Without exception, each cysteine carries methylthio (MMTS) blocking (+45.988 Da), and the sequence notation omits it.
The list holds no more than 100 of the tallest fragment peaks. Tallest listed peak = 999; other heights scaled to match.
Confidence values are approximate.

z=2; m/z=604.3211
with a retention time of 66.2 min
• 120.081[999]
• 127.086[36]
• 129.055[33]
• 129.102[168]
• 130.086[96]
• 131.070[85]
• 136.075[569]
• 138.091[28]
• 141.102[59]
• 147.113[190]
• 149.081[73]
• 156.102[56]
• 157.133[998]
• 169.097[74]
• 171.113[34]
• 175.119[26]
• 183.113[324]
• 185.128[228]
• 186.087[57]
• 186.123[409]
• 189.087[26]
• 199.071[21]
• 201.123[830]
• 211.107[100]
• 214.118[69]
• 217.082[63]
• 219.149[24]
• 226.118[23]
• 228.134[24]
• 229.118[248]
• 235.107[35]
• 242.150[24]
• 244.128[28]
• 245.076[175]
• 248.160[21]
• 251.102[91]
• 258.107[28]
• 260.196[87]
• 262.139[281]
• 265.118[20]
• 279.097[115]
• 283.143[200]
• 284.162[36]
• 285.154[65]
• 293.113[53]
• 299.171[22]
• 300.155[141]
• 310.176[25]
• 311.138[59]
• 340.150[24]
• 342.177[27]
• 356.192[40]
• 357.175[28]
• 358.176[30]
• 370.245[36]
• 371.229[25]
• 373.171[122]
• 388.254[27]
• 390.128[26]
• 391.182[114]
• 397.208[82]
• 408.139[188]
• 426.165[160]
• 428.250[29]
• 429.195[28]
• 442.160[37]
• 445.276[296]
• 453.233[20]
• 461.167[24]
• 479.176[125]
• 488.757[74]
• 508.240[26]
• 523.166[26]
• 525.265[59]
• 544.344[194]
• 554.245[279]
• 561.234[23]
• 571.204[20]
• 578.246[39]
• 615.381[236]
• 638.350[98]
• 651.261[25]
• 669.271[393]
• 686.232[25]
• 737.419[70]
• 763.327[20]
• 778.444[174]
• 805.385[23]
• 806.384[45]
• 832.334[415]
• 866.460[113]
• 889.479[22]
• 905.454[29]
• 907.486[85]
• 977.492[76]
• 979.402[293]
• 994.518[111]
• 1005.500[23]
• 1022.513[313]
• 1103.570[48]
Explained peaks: y1 (147.113); y2 (310.176); y3 (397.208); y4 (525.265); y5 (638.350); y6 (737.419); y7 (866.460); y8 (994.518); b2 (214.118); b3 (342.177); y1-H2O (129.102); y1-NH3 (130.086); y4-NH3 (508.240); y8-NH3 (977.492); y8-H2O²⁺ (488.757); a2 (186.123); immonium Y (136.075)
Proposed peptide: NVQEVLQSYK (99%)
Modifications: none; Chemical formula: C53H86N14O18; Backbone bonds with an ion: 8 of 9; Source protein: ATP synthase subunit beta (AXG93_1502s1050, A0A176WFE7); Protein positions: 454-463; Protein's organism: Marchantia polymorpha; Precursor neutral mass: 1206.628 Da
Further peaks fit a co-eluting peptide: EVFYDYEDK, 2+, precursor 604.26. Ions: b2 (229.118); y2 (262.139); y3 (391.182); y4 (554.245); y5 (669.271); y6 (832.334); y7 (979.402)

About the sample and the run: organism=Marchantia polymorpha. Proteolytic enzyme: trypsin. These are HCD spectra acquired on Orbitrap Exploris 480.